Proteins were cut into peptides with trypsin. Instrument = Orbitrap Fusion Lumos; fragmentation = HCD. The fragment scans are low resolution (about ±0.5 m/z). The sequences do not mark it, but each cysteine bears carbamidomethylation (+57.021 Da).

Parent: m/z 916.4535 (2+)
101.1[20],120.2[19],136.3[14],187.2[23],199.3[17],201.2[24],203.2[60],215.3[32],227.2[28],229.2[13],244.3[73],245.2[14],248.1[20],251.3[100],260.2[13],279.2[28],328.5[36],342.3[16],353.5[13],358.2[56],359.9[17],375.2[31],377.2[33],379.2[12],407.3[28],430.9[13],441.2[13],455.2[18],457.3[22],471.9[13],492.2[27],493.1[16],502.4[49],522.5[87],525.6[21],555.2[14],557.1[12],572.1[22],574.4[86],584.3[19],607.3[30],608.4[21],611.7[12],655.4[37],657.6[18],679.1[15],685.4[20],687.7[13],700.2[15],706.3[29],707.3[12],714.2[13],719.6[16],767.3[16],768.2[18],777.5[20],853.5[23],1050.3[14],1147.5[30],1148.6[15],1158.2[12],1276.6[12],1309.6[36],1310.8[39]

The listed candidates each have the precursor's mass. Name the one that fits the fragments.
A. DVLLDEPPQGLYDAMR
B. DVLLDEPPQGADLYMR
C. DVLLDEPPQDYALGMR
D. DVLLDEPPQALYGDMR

DVLLDEPPQGLYDAMR (A).

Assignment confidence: confident
Marked peaks: 377.2 y3 | 492.2 y4 | 655.4 y5 | 768.2 y6 | 1050.3 y9 | 1147.5 y10 | 574.4 y10++ | 1276.6 y11 | 215.3 b2 | 328.5 b3 | 441.2 b4 | 685.4 b6 | 187.2 a2 | 136.3 imm. Y | 1148.6 y10 isotope